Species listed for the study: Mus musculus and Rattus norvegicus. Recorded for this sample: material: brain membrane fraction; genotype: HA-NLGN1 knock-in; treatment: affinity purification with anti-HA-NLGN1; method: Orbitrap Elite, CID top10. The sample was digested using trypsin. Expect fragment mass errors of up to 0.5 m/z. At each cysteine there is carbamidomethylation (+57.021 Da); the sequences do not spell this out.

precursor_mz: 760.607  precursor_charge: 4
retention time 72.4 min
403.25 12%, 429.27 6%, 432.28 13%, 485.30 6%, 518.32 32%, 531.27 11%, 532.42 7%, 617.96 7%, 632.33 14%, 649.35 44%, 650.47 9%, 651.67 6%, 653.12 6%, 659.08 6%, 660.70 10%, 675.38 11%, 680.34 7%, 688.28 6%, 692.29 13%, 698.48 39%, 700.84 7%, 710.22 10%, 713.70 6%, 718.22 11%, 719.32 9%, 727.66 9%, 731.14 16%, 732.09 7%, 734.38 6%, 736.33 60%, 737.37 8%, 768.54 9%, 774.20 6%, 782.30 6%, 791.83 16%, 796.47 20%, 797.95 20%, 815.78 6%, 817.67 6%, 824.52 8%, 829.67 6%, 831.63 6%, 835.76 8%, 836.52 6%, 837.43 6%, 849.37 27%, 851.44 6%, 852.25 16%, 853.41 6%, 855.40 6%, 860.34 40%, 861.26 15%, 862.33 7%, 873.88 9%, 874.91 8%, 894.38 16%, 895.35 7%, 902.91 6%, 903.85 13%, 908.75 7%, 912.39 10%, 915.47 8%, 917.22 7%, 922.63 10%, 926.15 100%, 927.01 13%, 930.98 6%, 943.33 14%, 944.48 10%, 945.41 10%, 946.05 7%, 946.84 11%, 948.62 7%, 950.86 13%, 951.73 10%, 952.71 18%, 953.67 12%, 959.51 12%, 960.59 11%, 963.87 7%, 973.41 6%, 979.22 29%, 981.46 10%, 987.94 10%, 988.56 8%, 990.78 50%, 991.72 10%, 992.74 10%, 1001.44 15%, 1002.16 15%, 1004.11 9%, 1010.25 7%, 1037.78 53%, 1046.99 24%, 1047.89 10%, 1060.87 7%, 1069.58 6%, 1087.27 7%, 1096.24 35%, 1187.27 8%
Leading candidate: ALYDAELSQMQ(+0.98)THISDTSVVLSMDNNR
Certainty: leaning, 80%
Peak assignments:
403.25	y3
518.32	y4
632.33	y5-NH3
649.35	y5
650.47	y5 M+1
736.33	y6
737.37	y6 M+1
849.37	y7
902.91	b16++
948.62	y8
959.51	y17++
1037.78	b19-H2O++
1096.24	b20++